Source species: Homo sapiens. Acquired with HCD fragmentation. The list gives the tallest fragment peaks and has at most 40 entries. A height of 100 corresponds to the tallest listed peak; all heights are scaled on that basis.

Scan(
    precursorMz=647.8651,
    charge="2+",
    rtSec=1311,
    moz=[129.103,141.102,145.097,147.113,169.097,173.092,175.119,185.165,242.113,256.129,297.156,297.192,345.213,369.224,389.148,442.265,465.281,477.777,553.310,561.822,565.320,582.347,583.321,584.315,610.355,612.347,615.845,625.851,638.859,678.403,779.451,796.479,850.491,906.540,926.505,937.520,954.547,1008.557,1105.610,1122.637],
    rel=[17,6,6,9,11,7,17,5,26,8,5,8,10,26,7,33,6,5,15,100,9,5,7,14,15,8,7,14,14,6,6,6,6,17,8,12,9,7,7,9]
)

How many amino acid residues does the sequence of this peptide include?
Length: 13 residues.

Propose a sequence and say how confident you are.
ATPASATLGRPPR (99%)

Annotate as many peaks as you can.
561.82 y11^2, 369.22 y3, 175.12 y1, 553.31 y11-NH3^2, 638.86 parent-H2O^2, 937.52 y9-NH3, 169.10 internal PA, 1122.64 y11, 954.55 y9, 565.32 y5-NH3, 612.35 y12^2, 926.51 b10, 256.13 internal PAS, 1105.61 y11-NH3, 173.09 b2, 1008.56 y10-NH3, 779.45 y7-NH3, 141.10 internal PA-CO, 796.48 y7, 145.10 a2, 678.40 y6-NH3, 850.49 y8-NH3, 477.78 y9^2, 582.35 y5

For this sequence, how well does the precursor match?
Error in ppm: +0.2 (calculated m/z 647.8649).

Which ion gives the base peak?
That peak, m/z 561.822, is y11^2: the last 11 residues (PASATLGRPPR), charge 2+.